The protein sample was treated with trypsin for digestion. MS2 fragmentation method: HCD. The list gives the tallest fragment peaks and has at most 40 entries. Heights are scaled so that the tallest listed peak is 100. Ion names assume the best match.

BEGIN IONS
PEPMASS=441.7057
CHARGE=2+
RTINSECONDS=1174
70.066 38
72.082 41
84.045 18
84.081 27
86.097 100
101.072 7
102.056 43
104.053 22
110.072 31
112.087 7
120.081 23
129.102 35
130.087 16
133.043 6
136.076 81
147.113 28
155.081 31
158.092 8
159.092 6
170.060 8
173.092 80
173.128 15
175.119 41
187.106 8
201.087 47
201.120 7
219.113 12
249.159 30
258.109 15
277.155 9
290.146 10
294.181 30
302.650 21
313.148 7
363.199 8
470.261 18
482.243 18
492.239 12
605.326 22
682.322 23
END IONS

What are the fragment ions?
mz,ion
147.113,y1 +K
294.181,y2 +F
482.243,y4 +GM
682.322,y6 +AE
201.087,b2 +AE
129.102,y1-H2O
130.087,y1-NH3
277.155,y2-NH3
173.092,a2
258.109,internal AEG
84.045,immonium E-H2O
84.081,immonium K-NH3
102.056,immonium E
104.053,immonium M
120.081,immonium F

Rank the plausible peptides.
1. AEAEGMFK [99%]

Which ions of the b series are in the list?
b2.

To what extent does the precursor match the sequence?
Since the calculated m/z is 441.7049, the error works out to +1.7 ppm.